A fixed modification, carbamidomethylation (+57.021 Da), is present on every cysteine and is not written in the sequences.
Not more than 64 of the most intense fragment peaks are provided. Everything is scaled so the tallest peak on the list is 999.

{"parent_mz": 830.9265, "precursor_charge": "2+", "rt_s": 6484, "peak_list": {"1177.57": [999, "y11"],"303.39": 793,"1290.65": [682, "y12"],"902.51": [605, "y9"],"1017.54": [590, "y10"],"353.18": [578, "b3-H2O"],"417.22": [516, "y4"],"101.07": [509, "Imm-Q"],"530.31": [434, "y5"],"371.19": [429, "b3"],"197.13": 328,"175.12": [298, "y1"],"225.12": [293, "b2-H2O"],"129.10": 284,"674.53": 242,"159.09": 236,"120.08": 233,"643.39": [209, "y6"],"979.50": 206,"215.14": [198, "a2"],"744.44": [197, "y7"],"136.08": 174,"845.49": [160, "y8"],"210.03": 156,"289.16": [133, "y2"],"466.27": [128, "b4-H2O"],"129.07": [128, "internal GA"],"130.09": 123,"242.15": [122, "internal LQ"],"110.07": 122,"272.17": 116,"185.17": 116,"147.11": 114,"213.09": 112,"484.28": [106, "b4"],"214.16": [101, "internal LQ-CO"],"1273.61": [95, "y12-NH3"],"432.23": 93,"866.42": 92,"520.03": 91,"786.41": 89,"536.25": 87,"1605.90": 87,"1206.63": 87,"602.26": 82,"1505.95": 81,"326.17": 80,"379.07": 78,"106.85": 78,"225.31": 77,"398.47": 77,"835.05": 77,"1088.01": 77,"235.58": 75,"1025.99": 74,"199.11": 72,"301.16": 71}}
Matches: {"ELQLCDGTTLLGANR": "99%"}
Calculated mass: 1659.8250 Da | Precursor mass error: +8.1 ppm | Cleavages seen: 11 of 14 | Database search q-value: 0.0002 | Taxon: Drosophila melanogaster | Precursor neutral mass: 1659.838 Da | Stretches of unproven order: E1-Q3, G12-A13

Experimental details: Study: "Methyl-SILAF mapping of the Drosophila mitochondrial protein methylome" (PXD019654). Sample: Drosophila melanogaster. The sample was digested using trypsin. The method of fragmentation was HCD.